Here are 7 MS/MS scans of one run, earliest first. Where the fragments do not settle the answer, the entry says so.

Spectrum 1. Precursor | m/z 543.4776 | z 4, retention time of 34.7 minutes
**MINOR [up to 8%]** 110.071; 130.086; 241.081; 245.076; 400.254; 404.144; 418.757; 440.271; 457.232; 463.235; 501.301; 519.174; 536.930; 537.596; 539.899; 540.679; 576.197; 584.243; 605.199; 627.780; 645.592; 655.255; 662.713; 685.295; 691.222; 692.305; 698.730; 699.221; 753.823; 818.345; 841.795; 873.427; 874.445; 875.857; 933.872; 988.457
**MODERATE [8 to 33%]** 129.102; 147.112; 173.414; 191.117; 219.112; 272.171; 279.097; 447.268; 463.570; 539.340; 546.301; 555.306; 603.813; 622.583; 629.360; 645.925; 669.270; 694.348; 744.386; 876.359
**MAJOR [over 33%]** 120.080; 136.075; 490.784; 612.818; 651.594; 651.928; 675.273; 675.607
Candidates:
1) FASDDEHDEHDEN(deam)GATGPVK (prob. 99%)
Backbone bonds with an ion: 15 of 19
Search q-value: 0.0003
Protein: Lupus La protein (SSB, P05455)
Residues: 364-383
Species: Homo sapiens
Assignments: 651.93 = y18+++ 13C, 120.08 = F immonium, 675.61 = y19+++ 13C, 651.59 = y18+++, 675.27 = y19+++, 191.12 = a2, 744.39 = y8, 219.11 = b2, 629.36 = y7, 129.10 = y1-H2O, 147.11 = y1, 622.58 = y17+++, 876.36 = y16++ 13C, 753.82 = y14++, 501.30 = y5, 873.43 = y9, 245.08 = int. DE, 875.86 = y16++, 685.30 = y13++, 110.07 = H immonium, 584.24 = y16+++, 988.46 = y10, 400.25 = y4, 818.35 = y15++, 627.78 = y12++, 130.09 = y1-NH3

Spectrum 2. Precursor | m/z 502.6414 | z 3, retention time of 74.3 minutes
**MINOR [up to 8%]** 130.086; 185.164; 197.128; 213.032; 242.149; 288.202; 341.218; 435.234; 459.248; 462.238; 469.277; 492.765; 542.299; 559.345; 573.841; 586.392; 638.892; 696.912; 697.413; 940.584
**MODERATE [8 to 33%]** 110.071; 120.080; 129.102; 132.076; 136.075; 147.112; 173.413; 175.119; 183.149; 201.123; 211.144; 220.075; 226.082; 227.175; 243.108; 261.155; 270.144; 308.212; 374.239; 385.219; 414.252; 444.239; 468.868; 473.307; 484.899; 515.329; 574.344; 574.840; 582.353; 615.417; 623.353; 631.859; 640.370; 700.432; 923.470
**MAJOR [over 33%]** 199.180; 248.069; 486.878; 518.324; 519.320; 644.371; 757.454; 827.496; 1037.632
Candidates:
1) LINQPLPDLK(me)NVK (prob. 50%)
Assignments: 199.18 = a2, 827.50 = y7, 519.32 = y9++, 1037.63 = y9, 640.37 = y11++, 574.84 = y10-NH3++, 414.25 = y7++, 227.18 = b2, 147.11 = y1, 129.10 = y1-H2O, 308.21 = y5++, 574.34 = y10-H2O++, 631.86 = y11-NH3++, 615.42 = y5, 130.09 = y1-NH3, 469.28 = b4, 697.41 = y12++ 13C, 940.58 = y8, 341.22 = b3, 696.91 = y12++, 573.84 = b10++

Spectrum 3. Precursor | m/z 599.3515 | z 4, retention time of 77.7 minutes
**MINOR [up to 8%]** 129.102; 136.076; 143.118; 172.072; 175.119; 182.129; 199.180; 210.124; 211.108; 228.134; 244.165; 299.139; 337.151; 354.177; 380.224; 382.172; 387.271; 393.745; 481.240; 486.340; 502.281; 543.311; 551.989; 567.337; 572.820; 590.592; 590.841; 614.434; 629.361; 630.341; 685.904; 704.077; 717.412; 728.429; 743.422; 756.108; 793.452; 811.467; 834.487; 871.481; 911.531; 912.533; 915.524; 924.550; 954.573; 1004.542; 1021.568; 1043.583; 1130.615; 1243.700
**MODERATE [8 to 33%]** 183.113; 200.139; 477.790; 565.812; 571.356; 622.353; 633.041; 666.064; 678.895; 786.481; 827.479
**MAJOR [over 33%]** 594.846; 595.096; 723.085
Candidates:
1) QVGNVTK(me)PTVIISQEGDKVVIR (prob. 85%)
Backbone bonds with an ion: 17 of 21
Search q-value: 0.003
Protein: Fatty acid-binding protein, brain (FABP7, O15540)
Residues: 32-53
Species: Homo sapiens
Assignments: 595.10 = parent-NH3++++, 594.85 = parent-H2O++++, 723.09 = y20+++, 622.35 = y11++, 200.14 = a2, 565.81 = y10++, 633.04 = y17+++, 666.06 = y18+++, 678.90 = y12++, 827.48 = y15++, 786.48 = y7, 1130.62 = y10, 915.52 = y8, 228.13 = b2, 481.24 = b5-NH3, 175.12 = y1, 756.11 = y21+++, 486.34 = y4, 1021.57 = b10-NH3, 211.11 = b2-NH3, 387.27 = y3, 382.17 = b4-NH3, 614.43 = y5, 393.75 = y7++, 704.08 = y19+++, 172.07 = int. GN, 567.34 = b11-H2O++, 1043.58 = y9, 728.43 = y13++, 210.12 = b2-H2O, 1243.70 = y11, 244.17 = int. TK(me), 551.99 = y15+++

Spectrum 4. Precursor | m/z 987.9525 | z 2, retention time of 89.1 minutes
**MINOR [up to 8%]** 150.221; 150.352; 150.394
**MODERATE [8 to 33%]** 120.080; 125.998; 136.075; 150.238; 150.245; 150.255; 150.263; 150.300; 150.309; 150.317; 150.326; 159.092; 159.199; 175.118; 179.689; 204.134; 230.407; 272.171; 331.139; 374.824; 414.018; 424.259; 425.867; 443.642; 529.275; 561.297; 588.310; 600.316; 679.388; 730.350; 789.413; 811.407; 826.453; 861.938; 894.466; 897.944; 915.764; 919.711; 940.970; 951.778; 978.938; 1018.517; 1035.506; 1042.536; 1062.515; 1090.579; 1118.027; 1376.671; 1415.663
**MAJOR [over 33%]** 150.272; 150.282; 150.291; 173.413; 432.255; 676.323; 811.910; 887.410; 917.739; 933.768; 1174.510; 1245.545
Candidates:
1) SNPGGFGIAPHC(triox)LDEGTVR (prob. 90%)
Backbone bonds with an ion: 10 of 18
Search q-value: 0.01
Protein: Centromere protein V (CENPV, Q7Z7K6)
Residues: 229-247
Species: Homo sapiens
Assignments: 1174.51 = y10, 887.41 = y17++, 1245.55 = y11, 676.32 = y6, 432.26 = y4, 561.30 = y5, 978.94 = parent-H2O++, 730.35 = b8, 1415.66 = y13, 529.28 = int. PGGFGI, 789.41 = y7, 1035.51 = b11, 120.08 = F immonium, 175.12 = y1

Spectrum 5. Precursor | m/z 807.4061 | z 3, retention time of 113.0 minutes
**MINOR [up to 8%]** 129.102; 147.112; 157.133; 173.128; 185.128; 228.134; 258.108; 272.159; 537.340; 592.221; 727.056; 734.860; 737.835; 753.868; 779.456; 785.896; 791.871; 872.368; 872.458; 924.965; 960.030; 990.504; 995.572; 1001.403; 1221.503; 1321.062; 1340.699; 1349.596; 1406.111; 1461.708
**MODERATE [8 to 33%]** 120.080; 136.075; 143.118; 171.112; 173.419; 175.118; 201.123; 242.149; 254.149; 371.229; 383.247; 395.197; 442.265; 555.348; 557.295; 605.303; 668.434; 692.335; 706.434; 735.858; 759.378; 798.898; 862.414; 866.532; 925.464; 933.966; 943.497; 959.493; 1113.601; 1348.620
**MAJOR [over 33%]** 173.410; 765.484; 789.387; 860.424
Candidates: unassigned

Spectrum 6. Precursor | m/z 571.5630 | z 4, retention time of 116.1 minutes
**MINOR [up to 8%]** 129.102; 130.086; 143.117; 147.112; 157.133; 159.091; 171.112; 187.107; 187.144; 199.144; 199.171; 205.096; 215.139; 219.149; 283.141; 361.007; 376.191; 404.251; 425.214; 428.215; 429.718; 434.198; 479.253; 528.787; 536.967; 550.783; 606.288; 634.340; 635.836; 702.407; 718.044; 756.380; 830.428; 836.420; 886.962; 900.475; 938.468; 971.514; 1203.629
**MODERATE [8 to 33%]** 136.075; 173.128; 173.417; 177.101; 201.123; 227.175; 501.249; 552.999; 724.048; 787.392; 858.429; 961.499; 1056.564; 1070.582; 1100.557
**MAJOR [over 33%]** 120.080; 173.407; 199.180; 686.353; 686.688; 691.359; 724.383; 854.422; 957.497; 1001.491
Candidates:
1) IISSDRDLLAVVFYGTEK(me)DK (prob. 75%)
2) IISSDRDLLAVVFYGTEKD(me)K (prob. 10%)
The fragments leave the site open.
Protein: X-ray repair cross-complementing protein 6 (XRCC6, P12956)
Residues: 75-94
Species: Homo sapiens
Assignments (best match): 686.69 = y18+++ 13C, 199.18 = a2, 686.35 = y18+++, 120.08 = F immonium, 1001.49 = y8, 691.36 = y6, 854.42 = y7, 501.25 = y8++, 136.08 = Y immonium, 227.18 = b2, 1100.56 = y9, 724.05 = y19+++, 787.39 = b7, 173.13 = int. IS-CO, 201.12 = int. IS, 129.10 = y1-H2O, 147.11 = y1, 550.78 = y9++, 404.25 = y3, 130.09 = y1-NH3, 199.14 = int. VV, 900.48 = b8, 836.42 = y7-H2O, 143.12 = int. AV-CO, 171.11 = int. AV, 635.84 = y11++, 634.34 = y5

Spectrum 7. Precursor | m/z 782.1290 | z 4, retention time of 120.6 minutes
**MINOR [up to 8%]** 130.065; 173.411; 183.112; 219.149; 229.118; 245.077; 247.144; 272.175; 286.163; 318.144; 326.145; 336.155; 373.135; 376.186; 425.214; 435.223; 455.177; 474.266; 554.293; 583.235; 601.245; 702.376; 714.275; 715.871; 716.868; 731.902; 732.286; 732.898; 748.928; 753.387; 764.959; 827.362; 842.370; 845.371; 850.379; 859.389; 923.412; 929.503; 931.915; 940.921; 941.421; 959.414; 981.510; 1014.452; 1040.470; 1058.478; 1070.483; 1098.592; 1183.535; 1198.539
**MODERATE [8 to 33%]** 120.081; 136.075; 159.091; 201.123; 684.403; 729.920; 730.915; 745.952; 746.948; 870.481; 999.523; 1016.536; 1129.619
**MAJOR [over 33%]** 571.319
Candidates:
1) EVDEQMLNVQNKN(deam)SSYFVEWIPNNVK (prob. 45%)
2) EVDEQMLNVQN(deam)KNSSYFVEWIPNNVK (prob. 40%)
3) EVDEQMLNVQ(deam)NKNSSYFVEWIPNNVK (prob. 5%)
The fragments leave the site open.
Assignments (best match): 571.32 = y5, 159.09 = W immonium, 870.48 = y7, 684.40 = y6, 120.08 = F immonium, 999.52 = y8, 136.08 = Y immonium, 201.12 = a2, 425.21 = int. PNNV, 229.12 = b2, 1098.59 = y9, 1058.48 = b9, 732.29 = b6, 714.28 = b6-H2O, 941.42 = b16++ 13C, 845.37 = b7, 583.24 = b5-H2O, 286.16 = y5++, 554.29 = y5-NH3, 326.15 = int. PNN, 1014.45 = b17++, 850.38 = b15-H2O++, 601.25 = b5, 373.14 = int. DEQ, 1040.47 = b9-H2O, 245.08 = int. DE, 247.14 = int. FV, 940.92 = b16++, 931.92 = b16-H2O++, 219.15 = int. FV-CO, 376.19 = int. FVE, 981.51 = y8-H2O, 959.41 = b8, 827.36 = b7-H2O, 455.18 = b4-H2O, 859.39 = b15++, 474.27 = y4

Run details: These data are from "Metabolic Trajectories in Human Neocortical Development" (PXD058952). Species sampled: Homo sapiens. The study maps metabolic rewiring during human neocortical development, following neocortex-derived neuroepithelial stem cells as they differentiate into neurons over four months with quantitative proteomics. Findings were checked in cerebro-cortical organoids and in a microdissected human neocortical specimen. Protein cleavage by trypsin. Precursors were fragmented using HCD; instrument: Orbitrap Fusion.